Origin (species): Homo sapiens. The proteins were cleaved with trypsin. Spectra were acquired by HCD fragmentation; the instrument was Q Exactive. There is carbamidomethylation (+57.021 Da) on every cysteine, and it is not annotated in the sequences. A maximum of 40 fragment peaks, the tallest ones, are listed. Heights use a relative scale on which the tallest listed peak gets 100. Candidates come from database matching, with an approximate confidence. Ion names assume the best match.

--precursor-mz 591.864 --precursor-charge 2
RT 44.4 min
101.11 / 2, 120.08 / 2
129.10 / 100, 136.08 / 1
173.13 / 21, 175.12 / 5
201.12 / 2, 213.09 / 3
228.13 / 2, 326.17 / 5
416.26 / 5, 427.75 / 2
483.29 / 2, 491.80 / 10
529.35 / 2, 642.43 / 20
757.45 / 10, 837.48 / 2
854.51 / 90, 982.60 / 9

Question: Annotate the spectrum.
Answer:
  175.12 y_1 +R
  416.26 y_3 +QL
  529.35 y_4 +I
  642.43 y_5 +L
  757.45 y_6 +D
  854.51 y_7 +P
  427.75 y_7 2+
  982.60 y_8 +K
  491.80 y_8 2+
  201.12 b_2 +SI
  837.48 y_7-NH3
  483.29 y_8-NH3 2+
  173.13 a_2
  213.09 internal PD
  326.17 internal PDL
  101.11 imm(K)

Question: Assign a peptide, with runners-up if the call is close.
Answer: SIKPDLIQLR (99%)

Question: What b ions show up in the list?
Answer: b2.

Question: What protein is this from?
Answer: Phosphatidylinositol 3-kinase regulatory subunit gamma (PIK3R3, Q92569), residues 297 to 306; number of other genes with the same peptide: 1.

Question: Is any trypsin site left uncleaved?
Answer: Zero missed sites.